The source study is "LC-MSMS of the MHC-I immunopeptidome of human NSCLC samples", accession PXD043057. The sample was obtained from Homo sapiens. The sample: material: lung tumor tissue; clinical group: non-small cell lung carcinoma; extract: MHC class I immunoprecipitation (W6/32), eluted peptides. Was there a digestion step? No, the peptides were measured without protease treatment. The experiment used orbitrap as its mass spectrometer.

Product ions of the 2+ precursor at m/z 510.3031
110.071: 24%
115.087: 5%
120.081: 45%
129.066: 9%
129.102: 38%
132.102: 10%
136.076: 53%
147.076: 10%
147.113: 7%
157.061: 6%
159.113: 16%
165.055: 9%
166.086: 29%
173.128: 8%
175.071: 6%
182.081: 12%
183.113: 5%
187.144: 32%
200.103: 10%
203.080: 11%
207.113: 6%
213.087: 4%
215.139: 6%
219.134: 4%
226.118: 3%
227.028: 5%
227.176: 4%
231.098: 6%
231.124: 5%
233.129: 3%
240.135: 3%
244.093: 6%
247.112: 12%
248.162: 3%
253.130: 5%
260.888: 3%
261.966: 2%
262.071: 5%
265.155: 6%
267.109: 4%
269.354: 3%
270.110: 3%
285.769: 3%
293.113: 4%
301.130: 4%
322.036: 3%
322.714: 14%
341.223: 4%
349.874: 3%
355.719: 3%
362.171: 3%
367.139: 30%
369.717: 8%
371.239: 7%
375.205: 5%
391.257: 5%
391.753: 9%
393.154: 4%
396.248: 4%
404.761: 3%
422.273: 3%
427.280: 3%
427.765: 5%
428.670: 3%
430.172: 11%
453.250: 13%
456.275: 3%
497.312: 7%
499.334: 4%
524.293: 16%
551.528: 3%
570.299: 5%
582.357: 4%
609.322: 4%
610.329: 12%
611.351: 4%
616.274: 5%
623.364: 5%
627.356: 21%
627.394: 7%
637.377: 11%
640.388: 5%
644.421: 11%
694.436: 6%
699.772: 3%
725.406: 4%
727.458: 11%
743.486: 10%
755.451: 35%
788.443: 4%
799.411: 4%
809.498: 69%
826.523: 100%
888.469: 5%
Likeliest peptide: TLRKAGQVF (0.99)
Mods: none
Molecular formula: C46H78N14O12
Theoretical neutral mass: 1018.5924 Da
Bonds covered: 6 of 8
From protein: 2',3'-cyclic-nucleotide 3'-phosphodiesterase (CNP, P09543)
Residues: 201-209
Taxon: Homo sapiens
Observed mass: 1018.592 Da
Annotation: 120.081 = immonium F, 166.086 = y1, 187.144 = a2, 215.139 = b2, 265.155 = y2, 369.717 = b7-NH3²⁺, 371.239 = b3, 375.205 = y3-H2O, 427.765 = b8²⁺, 499.334 = b4, 627.394 = b6, 727.458 = a7, 755.451 = b7, 788.443 = y7-NH3